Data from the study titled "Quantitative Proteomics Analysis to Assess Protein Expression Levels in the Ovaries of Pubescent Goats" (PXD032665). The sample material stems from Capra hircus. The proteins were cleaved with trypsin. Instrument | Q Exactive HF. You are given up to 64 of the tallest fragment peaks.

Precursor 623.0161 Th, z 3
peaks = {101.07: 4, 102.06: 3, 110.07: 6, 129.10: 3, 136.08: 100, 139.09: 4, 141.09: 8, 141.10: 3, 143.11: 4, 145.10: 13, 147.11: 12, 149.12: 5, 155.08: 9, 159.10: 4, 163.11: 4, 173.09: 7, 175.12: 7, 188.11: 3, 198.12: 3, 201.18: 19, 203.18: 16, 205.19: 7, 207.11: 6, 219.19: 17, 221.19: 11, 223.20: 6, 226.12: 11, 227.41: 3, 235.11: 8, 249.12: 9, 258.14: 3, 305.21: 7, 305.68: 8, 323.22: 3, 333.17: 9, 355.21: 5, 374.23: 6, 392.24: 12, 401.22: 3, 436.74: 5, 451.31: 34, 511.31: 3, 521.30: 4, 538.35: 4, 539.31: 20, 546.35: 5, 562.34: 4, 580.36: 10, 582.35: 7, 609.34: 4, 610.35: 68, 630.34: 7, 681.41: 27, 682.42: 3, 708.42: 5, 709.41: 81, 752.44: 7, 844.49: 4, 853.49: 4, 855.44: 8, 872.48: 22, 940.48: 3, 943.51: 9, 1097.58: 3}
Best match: (itraq8)-SFAVYAATATEK(itraq8)
Chance of being right: 0.99
Error: -4.5 ppm | Explained intensity: 64% | Bond coverage: 11 of 11 | Neutral mass: 1866.026 Da | Order not shown by the fragments: none
Annotated peaks: {"Imm-Y": 136.08, "b4": 709.41, "b3": 610.35, "y1": 451.31, "y3": 681.41, "b5": 872.48, "b2": 539.31, "b1": 392.24, "y2": 580.36, "internal AT-H2O": 155.08, "b6": 943.51, "internal YA": 235.11, "internal AT": 173.09, "y4": 752.44, "a3": 582.35, "cleaved tag": 305.21, "internal YA-CO": 207.11, "b2-H2O": 521.30, "a5": 844.49, "y2-H2O": 562.34, "y5": 853.49, "a2": 511.31, "Imm-E": 102.06, "b8-H2O": 1097.58}